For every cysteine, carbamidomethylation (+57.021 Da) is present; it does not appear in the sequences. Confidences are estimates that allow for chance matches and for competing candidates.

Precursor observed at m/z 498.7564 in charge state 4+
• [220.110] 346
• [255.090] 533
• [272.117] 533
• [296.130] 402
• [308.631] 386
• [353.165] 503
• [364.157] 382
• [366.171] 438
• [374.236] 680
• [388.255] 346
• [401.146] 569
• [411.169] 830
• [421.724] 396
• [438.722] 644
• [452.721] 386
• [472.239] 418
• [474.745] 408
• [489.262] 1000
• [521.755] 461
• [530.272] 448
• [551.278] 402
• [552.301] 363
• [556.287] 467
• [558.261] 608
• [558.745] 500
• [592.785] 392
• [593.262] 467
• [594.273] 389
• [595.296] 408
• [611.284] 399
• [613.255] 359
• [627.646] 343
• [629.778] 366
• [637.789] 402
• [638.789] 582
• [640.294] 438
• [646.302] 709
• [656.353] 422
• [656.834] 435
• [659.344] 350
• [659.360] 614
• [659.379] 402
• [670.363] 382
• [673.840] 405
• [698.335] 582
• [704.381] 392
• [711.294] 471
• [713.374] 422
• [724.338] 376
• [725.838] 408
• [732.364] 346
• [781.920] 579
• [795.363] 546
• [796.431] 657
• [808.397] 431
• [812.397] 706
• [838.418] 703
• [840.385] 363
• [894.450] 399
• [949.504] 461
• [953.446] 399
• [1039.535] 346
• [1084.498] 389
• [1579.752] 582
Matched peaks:
374.236  y4
489.262  y5
659.379  y7
796.431  y8
1039.535  y11
656.834  y13^2
713.374  y14^2
781.920  y15^2
840.385  b7
838.418  b16^2
472.239  y5-NH3
704.381  y14-H2O^2
First choice: INMAHLCIVGSHAVN(deam)GVAK, probability 0.95
Mods: deamidation on N15
Calculated mass: 1991.0081 Da
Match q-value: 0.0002

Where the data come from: Biological source: Homo sapiens. Experimental condition: material: esophagogastric junction tissue. Cleaved with trypsin. Source instrument: autoflex.